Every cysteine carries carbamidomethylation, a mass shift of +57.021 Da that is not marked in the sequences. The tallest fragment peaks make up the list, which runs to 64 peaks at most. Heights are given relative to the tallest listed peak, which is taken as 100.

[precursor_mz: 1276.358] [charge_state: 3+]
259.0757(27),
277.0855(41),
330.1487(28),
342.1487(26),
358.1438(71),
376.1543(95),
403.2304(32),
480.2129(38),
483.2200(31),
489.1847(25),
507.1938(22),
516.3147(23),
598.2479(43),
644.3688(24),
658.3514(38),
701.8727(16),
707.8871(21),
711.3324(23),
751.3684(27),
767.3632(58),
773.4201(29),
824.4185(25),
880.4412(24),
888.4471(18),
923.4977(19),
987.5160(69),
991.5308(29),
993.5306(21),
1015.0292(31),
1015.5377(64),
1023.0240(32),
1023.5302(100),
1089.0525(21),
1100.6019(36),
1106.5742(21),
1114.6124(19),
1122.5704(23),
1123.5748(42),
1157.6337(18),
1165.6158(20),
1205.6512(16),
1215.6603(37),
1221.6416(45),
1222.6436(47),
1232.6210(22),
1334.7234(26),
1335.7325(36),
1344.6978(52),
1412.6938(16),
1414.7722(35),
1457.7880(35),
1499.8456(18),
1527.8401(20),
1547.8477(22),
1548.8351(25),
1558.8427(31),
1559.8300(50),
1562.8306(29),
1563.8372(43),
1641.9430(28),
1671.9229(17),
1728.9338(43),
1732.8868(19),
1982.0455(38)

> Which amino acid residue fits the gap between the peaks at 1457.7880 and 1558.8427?
The spacing comes out at 101.0547. That corresponds to threonine (T), residue mass 101.0477.

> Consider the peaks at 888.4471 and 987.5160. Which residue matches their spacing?
gap=99.0689; residue=valine (V); residue mass=99.0684

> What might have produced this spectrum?
KAM[Oxidation]LEDIAVLTGGVLISEELGLTLETVEIEQLGQAK
Estimated confidence: 0.99

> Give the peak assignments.
b3-17: 330.1487
y4: 403.2304
y5: 516.3147
y6: 644.3688
b13(2+): 658.3514
b14(2+): 707.8871
y7: 773.4201
b8: 888.4471
b9: 987.5160
b19(2+): 993.5306
y9: 1015.5377
b10: 1100.6019
y10: 1114.6124
y11: 1215.6603
y12: 1344.6978
b14: 1414.7722
y13: 1457.7880
a15: 1499.8456
b15: 1527.8401
y14: 1558.8427
y14 M+1: 1559.8300
y15: 1671.9229
y16: 1728.9338

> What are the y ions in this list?
y4, y5, y6, y7, y9, y10, y11, y12, y13, y14, y15 and y16.